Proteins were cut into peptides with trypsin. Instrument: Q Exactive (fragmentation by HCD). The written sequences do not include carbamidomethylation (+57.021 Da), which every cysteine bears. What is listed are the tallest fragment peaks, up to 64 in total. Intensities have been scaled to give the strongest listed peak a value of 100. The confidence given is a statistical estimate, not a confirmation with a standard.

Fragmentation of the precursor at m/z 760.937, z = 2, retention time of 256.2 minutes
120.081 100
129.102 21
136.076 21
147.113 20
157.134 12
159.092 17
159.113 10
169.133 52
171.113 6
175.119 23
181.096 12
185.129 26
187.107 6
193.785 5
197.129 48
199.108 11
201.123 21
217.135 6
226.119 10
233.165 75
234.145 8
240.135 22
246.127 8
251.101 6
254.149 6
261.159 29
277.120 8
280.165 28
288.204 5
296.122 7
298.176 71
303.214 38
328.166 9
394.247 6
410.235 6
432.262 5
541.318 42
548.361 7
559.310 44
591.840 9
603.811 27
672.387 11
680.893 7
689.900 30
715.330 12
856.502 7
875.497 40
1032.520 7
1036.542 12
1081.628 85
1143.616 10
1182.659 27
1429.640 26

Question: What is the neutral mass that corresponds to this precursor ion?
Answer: 1519.859 Da, calculated as (m/z − 1.00728) × 2.

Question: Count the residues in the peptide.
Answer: Its length is 15 residues.

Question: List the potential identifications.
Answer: AAPVTPQAILPDLSK
Est. probability: 99%
Also possible: none found

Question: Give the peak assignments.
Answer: [(1081.63, "y10"), (298.18, "internal-PVT"), (559.31, "y5"), (541.32, "y10++"), (689.90, "y13++"), (280.17, "internal-PVT-H2O"), (240.14, "b3"), (129.10, "y1-H2O"), (147.11, "y1"), (672.39, "y6"), (591.84, "y11++"), (234.15, "y2"), (680.89, "y13-H2O++")]

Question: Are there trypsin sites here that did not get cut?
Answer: Zero missed sites.

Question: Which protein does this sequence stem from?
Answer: Counting factor associated protein D (TRIADDRAFT_36902, B3RJ92, Trichoplax adhaerens), residues 107 to 121.